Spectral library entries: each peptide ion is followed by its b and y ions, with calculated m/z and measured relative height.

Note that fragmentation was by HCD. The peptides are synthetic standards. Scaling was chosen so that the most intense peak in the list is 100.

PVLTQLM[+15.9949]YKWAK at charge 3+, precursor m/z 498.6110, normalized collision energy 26
147.113, 8 y1; 197.128, 35 b2; 218.150, 5 y2; 310.213, 6 b3; 404.229, 7 y3; 411.260, 2 b4; 421.715, 2 y6++; 478.257, 4 y7++; 532.324, 4 y4; 539.319, 7 b5
542.286, 7 y8++; 592.810, 30 y9++; 649.352, 100 y10++; 652.403, 5 b6; 695.388, 11 y5; 698.886, 30 y11++; 842.423, 8 y6; 955.507, 7 y7; 1083.566, 3 y8; 1184.613, 3 y9

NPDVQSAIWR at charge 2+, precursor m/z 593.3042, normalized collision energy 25
175.119, 7 y1; 212.103, 24 b2; 327.130, 10 b3; 361.198, 20 y2; 380.709, 3 y6++; 426.198, 23 b4; 430.243, 2 y7++; 474.282, 13 y3; 487.756, 1 y8++; 536.283, 100 y9++
545.319, 15 y4; 554.257, 7 b5; 632.352, 44 y5; 641.289, 2 b6; 712.326, 2 b7; 760.410, 65 y6; 825.410, 3 b8; 859.478, 32 y7; 974.505, 20 y8; 1071.558, 1 y9

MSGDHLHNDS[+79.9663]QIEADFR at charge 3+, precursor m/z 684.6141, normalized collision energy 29
175.119, 7 y1; 219.080, 9 b2; 322.187, 100 y2; 389.669, 4 b7++; 437.214, 5 y3; 504.204, 15 b9++; 508.251, 20 y4; 523.221, 3 y8++; 528.187, 4 b5; 637.294, 65 y5
641.271, 15 b6; 708.274, 6 b12++; 750.378, 26 y6; 762.828, 3 y12++; 772.795, 4 b13++; 778.330, 8 b7; 808.314, 9 b14++; 831.357, 7 y13++; 865.827, 6 b15++; 878.437, 11 y7
892.373, 4 b8; 917.381, 11 y15++; 960.897, 15 y16++; 1007.400, 4 b9

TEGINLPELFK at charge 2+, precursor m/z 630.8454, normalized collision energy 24
147.113, 6 y1; 231.098, 57 b2; 288.119, 30 b3; 294.181, 7 y2; 401.203, 20 b4; 407.265, 4 y3; 515.246, 8 b5; 515.800, 4 y9++; 536.308, 1 y4; 580.322, 5 y10++
628.330, 11 b6; 633.361, 68 y5; 746.445, 24 y6; 854.425, 1 b8; 860.488, 87 y7; 967.509, 3 b9; 973.572, 10 y8; 1030.593, 100 y9; 1114.578, 3 b10; 1159.636, 2 y10